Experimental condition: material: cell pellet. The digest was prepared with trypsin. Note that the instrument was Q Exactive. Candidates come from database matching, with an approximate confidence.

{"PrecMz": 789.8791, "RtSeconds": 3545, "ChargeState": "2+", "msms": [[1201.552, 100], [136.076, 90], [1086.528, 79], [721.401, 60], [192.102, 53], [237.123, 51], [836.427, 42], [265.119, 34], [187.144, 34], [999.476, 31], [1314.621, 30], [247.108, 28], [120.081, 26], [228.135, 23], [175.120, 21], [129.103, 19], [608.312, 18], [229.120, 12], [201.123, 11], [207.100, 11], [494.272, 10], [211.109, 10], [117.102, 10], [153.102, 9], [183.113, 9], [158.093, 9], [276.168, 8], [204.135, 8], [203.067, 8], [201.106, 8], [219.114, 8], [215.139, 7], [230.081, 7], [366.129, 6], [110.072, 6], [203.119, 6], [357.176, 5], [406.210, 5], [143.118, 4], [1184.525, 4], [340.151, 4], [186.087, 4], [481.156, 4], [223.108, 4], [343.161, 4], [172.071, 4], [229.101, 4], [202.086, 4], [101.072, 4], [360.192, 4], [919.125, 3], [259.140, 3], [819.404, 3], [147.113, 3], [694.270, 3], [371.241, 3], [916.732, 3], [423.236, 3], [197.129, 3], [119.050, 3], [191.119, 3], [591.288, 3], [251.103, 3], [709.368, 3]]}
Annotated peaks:
175.120 y1
276.168 y2
423.236 y3
494.272 y4
608.312 y5
721.401 y6
836.427 y7
1086.528 y9
1201.552 y10
265.119 b2
158.093 y1-NH3
259.140 y2-NH3
406.210 y3-NH3
591.288 y5-NH3
819.404 y7-NH3
1184.525 y10-NH3
247.108 b2-H2O
360.192 b3-H2O
237.123 a2
186.087 int. NA
187.144 int. TI-CO
191.119 int. AF-CO
197.129 int. TI-H2O
201.123 int. ID-CO
203.067 int. DS
215.139 int. TI
219.114 int. AF
223.108 int. SY-CO
228.135 int. IN
229.120 int. ID
251.103 int. SY
343.161 int. DIN
366.129 int. DSY
481.156 int. DSYD
120.081 imm(F)
136.076 imm(Y)
Suggested sequence: YTIDSYDINAFTR, probability 0.99
Elemental formula: C71H103N17O24
Precursor mass error: +4.7 ppm
Cleavages seen: 10 of 12
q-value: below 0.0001
Precursor neutral mass: 1577.744 Da
Order not shown by the fragments: Y1-T2, S5-Y6